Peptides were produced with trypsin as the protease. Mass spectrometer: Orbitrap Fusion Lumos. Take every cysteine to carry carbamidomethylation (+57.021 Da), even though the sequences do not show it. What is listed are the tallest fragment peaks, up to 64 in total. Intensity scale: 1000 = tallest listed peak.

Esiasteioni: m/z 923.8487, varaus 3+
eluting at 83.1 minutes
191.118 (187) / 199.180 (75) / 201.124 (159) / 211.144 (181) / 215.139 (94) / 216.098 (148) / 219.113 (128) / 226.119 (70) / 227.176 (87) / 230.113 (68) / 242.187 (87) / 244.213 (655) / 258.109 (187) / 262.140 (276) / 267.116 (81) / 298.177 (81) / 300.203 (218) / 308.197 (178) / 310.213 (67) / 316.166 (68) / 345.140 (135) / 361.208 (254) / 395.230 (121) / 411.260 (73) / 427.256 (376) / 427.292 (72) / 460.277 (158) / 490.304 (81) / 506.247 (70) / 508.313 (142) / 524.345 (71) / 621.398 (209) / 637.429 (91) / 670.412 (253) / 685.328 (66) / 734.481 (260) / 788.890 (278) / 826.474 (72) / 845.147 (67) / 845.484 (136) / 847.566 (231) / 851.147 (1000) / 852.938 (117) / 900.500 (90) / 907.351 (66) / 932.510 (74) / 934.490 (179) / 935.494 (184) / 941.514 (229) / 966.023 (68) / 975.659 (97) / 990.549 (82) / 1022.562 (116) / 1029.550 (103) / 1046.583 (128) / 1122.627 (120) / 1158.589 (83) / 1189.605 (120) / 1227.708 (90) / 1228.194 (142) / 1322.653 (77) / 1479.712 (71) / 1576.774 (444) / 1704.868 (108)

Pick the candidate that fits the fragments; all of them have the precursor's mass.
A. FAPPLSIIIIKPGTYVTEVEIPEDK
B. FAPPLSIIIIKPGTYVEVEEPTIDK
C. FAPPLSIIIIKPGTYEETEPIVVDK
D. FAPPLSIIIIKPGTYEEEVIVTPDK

(C)
Count of matched b and y ions: 13 for A, 13 for B, 17 for C and 15 for D.

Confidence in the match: 99%
Fragment assignments: y2 at 262.140, y3 at 361.208, y4 at 460.277, y6 at 670.412, y8 at 900.500, y9 at 1029.550, y10 at 1158.589, y13 at 1479.712, y14 at 1576.774, y14++ at 788.890, y15 at 1704.868, y15++ at 852.938, y17++ at 966.023, y18++ at 1022.562, y20++ at 1122.627, y23+++ at 851.147, b2 at 219.113, b3 at 316.166, a2 at 191.118, internal PLS at 298.177, internal PPL at 308.197, internal PIV at 310.213, internal PPLS at 395.230, internal PLSI at 411.260, internal IVVD at 427.256, internal LSII at 427.292, internal PPLSI at 508.313, internal PLSII at 524.345, internal PPLSII at 621.398, internal PLSIII at 637.429